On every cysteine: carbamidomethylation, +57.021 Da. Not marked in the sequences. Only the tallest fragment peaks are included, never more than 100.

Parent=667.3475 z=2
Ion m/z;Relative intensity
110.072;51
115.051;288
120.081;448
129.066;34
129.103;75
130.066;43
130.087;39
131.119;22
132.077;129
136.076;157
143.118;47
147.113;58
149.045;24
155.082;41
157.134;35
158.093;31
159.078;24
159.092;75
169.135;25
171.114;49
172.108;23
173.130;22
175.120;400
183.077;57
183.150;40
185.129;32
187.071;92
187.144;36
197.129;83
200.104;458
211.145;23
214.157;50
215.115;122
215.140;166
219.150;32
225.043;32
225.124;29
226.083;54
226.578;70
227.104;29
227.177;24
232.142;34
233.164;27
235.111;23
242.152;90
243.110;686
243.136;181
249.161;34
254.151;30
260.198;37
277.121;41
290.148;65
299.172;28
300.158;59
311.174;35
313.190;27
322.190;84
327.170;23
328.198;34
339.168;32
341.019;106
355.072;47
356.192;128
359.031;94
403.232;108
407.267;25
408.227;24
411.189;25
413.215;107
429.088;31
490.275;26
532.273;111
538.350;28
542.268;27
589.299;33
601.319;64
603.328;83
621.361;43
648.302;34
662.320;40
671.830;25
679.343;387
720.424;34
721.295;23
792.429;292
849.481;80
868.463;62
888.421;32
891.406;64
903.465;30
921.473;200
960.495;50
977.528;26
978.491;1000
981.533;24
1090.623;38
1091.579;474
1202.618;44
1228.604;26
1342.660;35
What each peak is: 175.120 (y(1)); 290.148 (y(2)); 403.232 (y(3)); 532.273 (y(4)); 679.343 (y(5)); 792.429 (y(6)); 921.473 (y(7)); 978.491 (y(8)); 1091.579 (y(9)); 115.051 (b(1)); 243.110 (b(2)); 356.192 (b(3)); 413.215 (b(4)); 158.093 (y(1)-NH3); 662.320 (y(5)-NH3); 903.465 (y(7)-H2O); 1202.618 (y(10)-NH3); 601.319 (y(10)-H2O++); 226.083 (b(2)-NH3); 339.168 (b(3)-NH3); 215.115 (a(2)); 328.198 (a(3)); 143.118 (int LG-CO); 159.078 (int GE-CO); 171.114 (int LG); 187.071 (int GE); 214.157 (int QL-CO); 215.140 (int EI-CO); 225.124 (int EI-H2O); 242.152 (int QL); 243.136 (int EI); 277.121 (int FE); 299.172 (int QLG); 300.158 (int LGE); 120.081 (imm(F))
Candidate: [Carbamyl]-AQLGEIFELDR
Confidence: 0.85
PTMs: carbamylation on the N-terminus
Elemental formula: C58H92N16O20
Monoisotopic mass: 1332.6674 Da
Precursor mass error: +9.8 ppm
Cleavages seen: 10 of 10
Taxon: Arabidopsis thaliana
Neutral mass: 1332.680 Da
Order not fixed by the main ion series: none

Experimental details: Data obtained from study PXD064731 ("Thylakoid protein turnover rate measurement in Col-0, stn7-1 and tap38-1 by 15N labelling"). Taxonomy: Arabidopsis thaliana. Conditions of this sample: strain: Col-0; genotype: wild type; treatment: 15N metabolic labelling. Protease used: trypsin. The fragmentation method was HCD, and the measurements were made on Orbitrap Exploris 240.